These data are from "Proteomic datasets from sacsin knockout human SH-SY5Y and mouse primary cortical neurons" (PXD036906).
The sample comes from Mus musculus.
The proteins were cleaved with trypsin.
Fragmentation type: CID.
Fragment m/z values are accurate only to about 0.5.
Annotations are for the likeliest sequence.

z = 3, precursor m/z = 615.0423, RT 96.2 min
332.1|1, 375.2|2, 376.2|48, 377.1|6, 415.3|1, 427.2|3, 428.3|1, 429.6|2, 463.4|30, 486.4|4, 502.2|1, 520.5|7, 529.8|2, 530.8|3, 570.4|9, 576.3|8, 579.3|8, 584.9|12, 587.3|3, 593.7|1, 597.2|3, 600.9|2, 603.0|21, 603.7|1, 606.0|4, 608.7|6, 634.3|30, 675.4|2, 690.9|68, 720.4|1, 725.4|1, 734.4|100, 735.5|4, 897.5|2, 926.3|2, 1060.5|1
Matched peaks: 376.2 y1, 463.4 y2, 576.3 y3, 520.5 b8^2+, 584.9 b9^2+, 634.3 b10^2+, 690.9 b11^2+, 734.4 b12^2+, 377.1 y1 iso1
Likeliest peptide: [TMT6plex]-VGC[Carbamidomethyl]PVLALEVLSK[TMT6plex]
Est. probability: 99%
Modifications: a TMT 6/10/11-plex tag on the N-terminus, carbamidomethylation on C3 and a TMT 6/10/11-plex tag on K13 | Formula: C78[13C]8H149N17[15N]2O22S | Monoisotopic mass: 1842.1054 Da | Bonds covered: 5 of 12 | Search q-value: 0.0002 | Protein: DmX-like protein 2 (Dmxl2, Q8BPN8) | Measured neutral mass: 1842.105 Da | Residues the ladder does not order: V1-L8